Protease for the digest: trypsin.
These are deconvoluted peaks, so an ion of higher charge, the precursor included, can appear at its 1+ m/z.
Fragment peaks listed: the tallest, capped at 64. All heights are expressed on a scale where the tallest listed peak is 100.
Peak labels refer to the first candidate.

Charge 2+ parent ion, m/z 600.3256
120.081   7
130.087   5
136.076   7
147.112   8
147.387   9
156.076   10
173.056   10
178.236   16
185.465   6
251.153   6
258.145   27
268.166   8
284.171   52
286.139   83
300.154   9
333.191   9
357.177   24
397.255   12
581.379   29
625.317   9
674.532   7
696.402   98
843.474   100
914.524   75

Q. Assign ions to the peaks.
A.
ion	m/z
immonium F	120.081
y1-NH3	130.087
y1	147.112
b2	173.056
int IH	251.153
a3	258.145
y2	284.171
b3	286.139
int N(+0.98)AI	300.154
b4	357.177
y3	397.255
y5	581.379
y6	696.402
y7	843.474

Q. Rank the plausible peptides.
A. DGLAFN(+0.98)AIIHK
Estimated confidence: 99%

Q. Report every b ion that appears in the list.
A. b2, b3 and b4.